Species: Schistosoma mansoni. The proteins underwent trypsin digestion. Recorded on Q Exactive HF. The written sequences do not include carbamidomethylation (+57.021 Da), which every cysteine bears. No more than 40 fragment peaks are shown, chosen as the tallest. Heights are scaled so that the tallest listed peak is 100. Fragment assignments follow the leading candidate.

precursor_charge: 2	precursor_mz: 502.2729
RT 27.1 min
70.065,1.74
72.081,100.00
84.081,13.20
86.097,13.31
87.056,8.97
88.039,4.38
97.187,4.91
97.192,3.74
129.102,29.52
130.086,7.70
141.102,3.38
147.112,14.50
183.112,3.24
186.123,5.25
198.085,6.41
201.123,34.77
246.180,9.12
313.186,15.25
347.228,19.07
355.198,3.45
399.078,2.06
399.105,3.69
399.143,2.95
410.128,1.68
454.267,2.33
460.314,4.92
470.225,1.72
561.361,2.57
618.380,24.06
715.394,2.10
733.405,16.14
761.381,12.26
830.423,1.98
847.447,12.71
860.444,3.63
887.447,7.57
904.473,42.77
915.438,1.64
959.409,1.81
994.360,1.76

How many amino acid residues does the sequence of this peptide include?
Number of residues: 10.

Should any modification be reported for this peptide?
No modification to report.

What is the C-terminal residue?
Lysine, i.e. K.

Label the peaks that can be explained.
immonium V (72.081), immonium K-NH3 (84.081), immonium L/I (86.097), immonium N (87.056), immonium D (88.039), a2+ (129.102), y1-NH3+ (130.086), y1+ (147.112), internal TV-H2O (183.112), internal TV (201.123), y2+ (246.180), y3+ (347.228), y4+ (460.314), y5+ (561.361), y6+ (618.380), y7-H2O+ (715.394), y7+ (733.405), y8-NH3+ (830.423), y8+ (847.447), y9-NH3+ (887.447), y9+ (904.473)

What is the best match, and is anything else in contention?
VGNDGTITVK (very strong, 99%)

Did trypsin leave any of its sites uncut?
No.

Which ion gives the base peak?
The ion immonium V gives the peak at m/z 72.081; it corresponds to the immonium ion of valine.

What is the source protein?
Heat shock protein HSP60, putative (A0A3Q0KC41), residues 191 to 200; the same sequence is also encoded elsewhere (other genes: 1).